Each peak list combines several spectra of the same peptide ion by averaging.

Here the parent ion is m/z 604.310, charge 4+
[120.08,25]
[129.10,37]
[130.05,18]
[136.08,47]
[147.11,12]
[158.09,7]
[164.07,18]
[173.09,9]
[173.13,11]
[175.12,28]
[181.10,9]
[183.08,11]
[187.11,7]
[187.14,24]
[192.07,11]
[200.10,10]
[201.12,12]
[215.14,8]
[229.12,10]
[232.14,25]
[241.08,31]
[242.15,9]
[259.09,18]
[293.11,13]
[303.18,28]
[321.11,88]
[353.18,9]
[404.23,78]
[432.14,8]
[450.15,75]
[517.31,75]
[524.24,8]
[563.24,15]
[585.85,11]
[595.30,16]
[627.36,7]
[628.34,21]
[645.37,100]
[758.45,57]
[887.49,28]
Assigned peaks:
ion	m/z
y6	645.37
y4	404.23
y5	517.31
y7	758.45
immonium Y	136.08
int EE-H2O	241.08
y3	303.18
y1	175.12
y8	887.49
y2	232.14
int IT-CO	187.14
y6-NH3	628.34
int EE	259.09
int YE	293.11
int SL	201.12
int SL-CO	173.13
int LQ	242.15
int TA	173.09
int IT	215.14
y6-H2O	627.36
y1-NH3	158.09
Peptide call: KAEAESLYQSKYEELQITAGR (prob. 0.90)
PTMs: none; Formula: C105H168N28O37; Share of listed intensity explained: 61%; Bonds covered: 8 of 20; Source protein: Keratin, type II cytoskeletal 1 (KRT1, P04264); Location: 366-386; Protein's organism: Homo sapiens; Order taken from the database: K1-E13

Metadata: Species of origin: Homo sapiens. Fragmentation was carried out by HCD.